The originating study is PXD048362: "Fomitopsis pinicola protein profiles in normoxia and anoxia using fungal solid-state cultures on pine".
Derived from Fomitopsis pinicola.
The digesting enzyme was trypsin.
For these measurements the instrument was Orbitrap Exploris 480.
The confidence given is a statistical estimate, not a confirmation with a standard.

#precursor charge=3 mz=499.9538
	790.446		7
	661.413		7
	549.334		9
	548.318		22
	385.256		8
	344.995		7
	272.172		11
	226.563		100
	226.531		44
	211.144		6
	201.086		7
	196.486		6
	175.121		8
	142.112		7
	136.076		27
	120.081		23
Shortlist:
1. KIFTFAELYLPR (99%)
Calculated mass: 1496.8391 Da
Mass error: +0.3 ppm
Cleavages seen: 6 of 11
Measured neutral mass: 1496.840 Da
Peak identities:
immonium Y 136.08
immonium F 120.08
y4 548.32
y2 272.17
y1 175.12
y3 385.26
y5 661.41
y6 790.45